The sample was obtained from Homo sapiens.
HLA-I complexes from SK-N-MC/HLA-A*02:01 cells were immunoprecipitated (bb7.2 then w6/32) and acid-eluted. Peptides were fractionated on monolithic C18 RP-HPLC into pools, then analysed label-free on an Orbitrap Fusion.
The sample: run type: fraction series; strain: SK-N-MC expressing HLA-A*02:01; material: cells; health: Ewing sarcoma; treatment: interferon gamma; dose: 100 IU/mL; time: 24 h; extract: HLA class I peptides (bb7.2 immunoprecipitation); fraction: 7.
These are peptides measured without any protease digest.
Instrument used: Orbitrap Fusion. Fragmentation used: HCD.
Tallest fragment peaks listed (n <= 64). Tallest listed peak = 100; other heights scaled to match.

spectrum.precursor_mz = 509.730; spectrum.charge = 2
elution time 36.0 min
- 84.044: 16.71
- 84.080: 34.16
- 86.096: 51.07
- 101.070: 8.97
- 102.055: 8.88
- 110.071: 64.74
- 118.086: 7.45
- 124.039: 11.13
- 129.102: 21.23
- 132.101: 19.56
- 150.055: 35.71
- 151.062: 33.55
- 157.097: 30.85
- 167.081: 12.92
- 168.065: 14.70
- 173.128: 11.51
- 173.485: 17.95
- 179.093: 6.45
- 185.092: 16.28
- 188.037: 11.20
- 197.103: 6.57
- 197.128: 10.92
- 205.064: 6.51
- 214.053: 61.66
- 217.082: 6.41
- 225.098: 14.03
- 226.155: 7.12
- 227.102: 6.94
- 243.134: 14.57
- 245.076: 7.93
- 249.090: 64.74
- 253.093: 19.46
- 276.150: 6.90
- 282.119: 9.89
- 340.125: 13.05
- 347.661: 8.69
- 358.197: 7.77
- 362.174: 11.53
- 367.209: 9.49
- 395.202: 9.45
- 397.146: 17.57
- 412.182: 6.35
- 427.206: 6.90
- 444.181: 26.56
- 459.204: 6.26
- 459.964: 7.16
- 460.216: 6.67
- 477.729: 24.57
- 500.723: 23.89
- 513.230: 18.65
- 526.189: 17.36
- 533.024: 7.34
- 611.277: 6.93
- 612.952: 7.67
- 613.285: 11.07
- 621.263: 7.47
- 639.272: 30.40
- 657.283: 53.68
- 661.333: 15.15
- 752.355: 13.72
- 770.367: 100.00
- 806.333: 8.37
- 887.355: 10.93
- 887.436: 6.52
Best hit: TM[+15.9949]LGSHDEL
Confidence: 99%
Chemical formula: C41H67N11O17S
Calculated mass: 1017.4437 Da
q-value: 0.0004
Source protein: DNA-directed RNA polymerase I subunit RPA1 (POLR1A, O95602)
Residues: 1685-1693
Observed mass: 1017.445 Da
Residues whose order the peaks leave open: G4-S5, H6-E8
Matched peaks:
84.044: immonium E-H2O
86.096: immonium L/I
102.055: immonium E
110.071: immonium H
132.101: y1
185.092: b2-CH4SO
197.103: int SH-CO
217.082: int DE-CO
225.098: int SH
243.134: y2-H2O
245.076: int DE
249.090: b2
253.093: int HD
282.119: int GSH
340.125: int SHD
362.174: b3
395.202: int LGSH
397.146: int GSHD
427.206: y8-CH4SO^2
444.181: b8^2
459.204: y8^2
477.729: parent-CH4SO^2
500.723: parent-H2O^2
513.230: y4
639.272: y6-H2O
657.283: y6
752.355: y7-H2O
770.367: y7
887.355: b8